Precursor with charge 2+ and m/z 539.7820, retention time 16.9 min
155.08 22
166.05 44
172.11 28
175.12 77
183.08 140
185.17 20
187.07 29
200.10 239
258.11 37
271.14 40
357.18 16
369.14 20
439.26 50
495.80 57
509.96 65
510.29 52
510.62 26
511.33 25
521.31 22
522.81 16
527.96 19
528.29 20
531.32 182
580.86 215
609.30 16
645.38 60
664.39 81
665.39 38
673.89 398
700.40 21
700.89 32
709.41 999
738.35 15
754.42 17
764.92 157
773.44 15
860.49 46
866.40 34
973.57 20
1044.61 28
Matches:
- VLQEGTFER: 0.90
PTMs: none; Chemical formula: C47H75N13O16; Mass error: +3.7 ppm; Intensity explained: 5%; Taxon: Nitratidesulfovibrio vulgaris; Measured neutral mass: 1077.549 Da; Order not fixed by the main ion series: V1-L2, G5-E8
Peak annotations:
m/z 175.12: y1
m/z 185.17: a2
m/z 609.30: y5
m/z 738.35: y6
m/z 866.40: y7

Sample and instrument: The study covers Nitratidesulfovibrio vulgaris str. Hildenborough and Methanococcus maripaludis S2. Sample details: material: whole cells; medium: CCMA medium, anaerobic, 37 °C; time: stationary phase. Proteins were digested with trypsin. Recorded with HCD fragmentation (instrument: Orbitrap Exploris 480).